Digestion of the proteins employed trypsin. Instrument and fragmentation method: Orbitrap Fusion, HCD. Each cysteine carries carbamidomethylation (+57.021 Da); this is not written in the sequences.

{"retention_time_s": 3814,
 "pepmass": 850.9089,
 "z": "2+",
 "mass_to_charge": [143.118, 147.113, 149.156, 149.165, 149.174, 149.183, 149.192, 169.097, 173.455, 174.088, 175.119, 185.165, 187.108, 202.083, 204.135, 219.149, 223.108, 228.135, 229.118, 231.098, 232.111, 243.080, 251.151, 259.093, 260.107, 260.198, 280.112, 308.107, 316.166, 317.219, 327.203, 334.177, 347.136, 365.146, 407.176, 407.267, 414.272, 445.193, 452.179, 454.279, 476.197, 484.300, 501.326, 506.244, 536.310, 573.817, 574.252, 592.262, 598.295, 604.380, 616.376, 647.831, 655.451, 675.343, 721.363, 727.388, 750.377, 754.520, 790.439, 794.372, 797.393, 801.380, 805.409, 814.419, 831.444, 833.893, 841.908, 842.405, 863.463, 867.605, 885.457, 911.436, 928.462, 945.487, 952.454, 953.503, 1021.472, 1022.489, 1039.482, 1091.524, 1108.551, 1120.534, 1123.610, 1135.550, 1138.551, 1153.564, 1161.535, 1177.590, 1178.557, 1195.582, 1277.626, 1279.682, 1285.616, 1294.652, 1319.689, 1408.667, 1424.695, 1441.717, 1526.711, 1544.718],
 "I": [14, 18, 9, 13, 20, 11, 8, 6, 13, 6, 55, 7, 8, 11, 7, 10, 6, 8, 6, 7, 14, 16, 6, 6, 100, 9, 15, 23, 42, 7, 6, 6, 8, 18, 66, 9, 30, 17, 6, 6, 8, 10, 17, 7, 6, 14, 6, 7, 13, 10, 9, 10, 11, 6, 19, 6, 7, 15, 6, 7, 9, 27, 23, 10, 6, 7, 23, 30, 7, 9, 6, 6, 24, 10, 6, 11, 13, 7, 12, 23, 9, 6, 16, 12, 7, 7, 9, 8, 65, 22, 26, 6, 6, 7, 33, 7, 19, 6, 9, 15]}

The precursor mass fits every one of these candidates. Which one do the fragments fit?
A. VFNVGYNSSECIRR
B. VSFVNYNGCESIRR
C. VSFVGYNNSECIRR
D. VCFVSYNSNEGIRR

Answer: D
Matched b and y ions by option: 5 for A, 5 for B, 5 for C and 16 for D.

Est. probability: 90%
Annotated peaks:
| m/z | ion |
|---|---|
| 175.12 | y1+ |
| 501.33 | y4+ |
| 831.44 | y7+ |
| 945.49 | y8+ |
| 1108.55 | y9+ |
| 1195.58 | y10+ |
| 598.30 | y10++ |
| 1294.65 | y11+ |
| 647.83 | y11++ |
| 1441.72 | y12+ |
| 721.36 | y12++ |
| 801.38 | y13++ |
| 260.11 | b2+ |
| 407.18 | b3+ |
| 506.24 | b4+ |
| 1526.71 | b13+ |
| 484.30 | y4-NH3+ |
| 727.39 | y6-NH3+ |
| 814.42 | y7-NH3+ |
| 928.46 | y8-NH3+ |
| 1091.52 | y9-NH3+ |
| 1178.56 | y10-NH3+ |
| 1277.63 | y11-NH3+ |
| 1424.70 | y12-NH3+ |
| 232.11 | a2+ |
| 841.91 | parent-H2O++ |
| 842.41 | parent-NH3++ |
| 169.10 | int VS-H2O |
| 174.09 | int NS-CO |
| 187.11 | int VS |
| 202.08 | int NS |
| 280.11 | int CF-CO |
| 308.11 | int CF |
| 316.17 | int FVS-H2O |
| 334.18 | int FVS |
| 347.14 | int SYN-H2O |
| 365.15 | int SYN |
| 452.18 | int SYNS |